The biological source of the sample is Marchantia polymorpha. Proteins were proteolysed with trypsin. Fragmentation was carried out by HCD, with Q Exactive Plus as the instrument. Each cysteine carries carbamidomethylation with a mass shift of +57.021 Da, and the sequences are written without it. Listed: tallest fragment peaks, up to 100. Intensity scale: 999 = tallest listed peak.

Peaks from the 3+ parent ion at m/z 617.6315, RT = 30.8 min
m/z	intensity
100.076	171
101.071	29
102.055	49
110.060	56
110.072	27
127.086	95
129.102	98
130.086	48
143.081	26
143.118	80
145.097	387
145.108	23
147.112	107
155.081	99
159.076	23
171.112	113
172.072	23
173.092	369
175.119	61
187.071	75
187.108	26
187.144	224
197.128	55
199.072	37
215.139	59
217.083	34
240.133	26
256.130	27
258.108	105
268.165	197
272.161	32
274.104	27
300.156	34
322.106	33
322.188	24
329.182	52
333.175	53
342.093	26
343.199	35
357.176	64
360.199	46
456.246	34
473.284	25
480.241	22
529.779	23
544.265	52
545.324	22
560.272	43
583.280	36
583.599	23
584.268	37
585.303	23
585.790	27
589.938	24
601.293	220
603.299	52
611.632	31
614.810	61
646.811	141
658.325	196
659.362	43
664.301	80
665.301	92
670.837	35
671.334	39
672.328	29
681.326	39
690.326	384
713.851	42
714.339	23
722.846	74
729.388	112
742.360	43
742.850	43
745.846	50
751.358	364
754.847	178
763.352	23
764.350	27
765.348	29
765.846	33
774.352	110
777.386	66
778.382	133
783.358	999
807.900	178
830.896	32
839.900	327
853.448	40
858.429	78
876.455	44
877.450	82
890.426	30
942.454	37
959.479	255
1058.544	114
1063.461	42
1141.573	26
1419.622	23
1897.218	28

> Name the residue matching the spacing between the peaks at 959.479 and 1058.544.
Here the gap is 99.065, a match for valine (V) with its residue mass of 99.068.

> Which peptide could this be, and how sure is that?
ATLGESSM(+15.99)VTEKGPNGEK, high

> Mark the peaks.
102.055 -> imm(E), 129.102 -> y1-H2O, 130.086 -> y1-NH3, 143.118 -> internal LG-CO, 145.097 -> a2, 147.112 -> y1, 155.081 -> b2-H2O, 159.076 -> internal GE-CO, 171.112 -> internal LG, 172.072 -> internal NG, 173.092 -> b2, 187.071 -> internal GE, 187.144 -> internal TL-CO, 197.128 -> internal TL-H2O, 199.072 -> internal ES-H2O, 215.139 -> internal TL, 217.083 -> internal ES, 268.165 -> b3-H2O, 272.161 -> internal TLG, 274.104 -> internal GES, 300.156 -> internal LGE, 322.106 -> internal SSM(+15.99), 333.175 -> y3, 343.199 -> b4, 480.241 -> y9++, 529.779 -> y10++, 560.272 -> y16+++, 583.280 -> y6-H2O, 584.268 -> y6-NH3, 601.293 -> y6, 603.299 -> y11++, 611.632 -> parent-H2O+++, 614.810 -> y12-CH4SO++, 646.811 -> y12++, 658.325 -> y13-CH4SO++, 681.326 -> y13-H2O++, 690.326 -> y13++, 722.846 -> y14-CH4SO++, 729.388 -> y7, 745.846 -> y14-H2O++, 751.358 -> y15-CH4SO++, 754.847 -> y14++, 774.352 -> y15-H2O++, 783.358 -> y15++, 807.900 -> y16-CH4SO++, 830.896 -> y16-H2O++, 839.900 -> y16++, 858.429 -> y8, 890.426 -> y17++, 942.454 -> y9-NH3, 959.479 -> y9, 1058.544 -> y10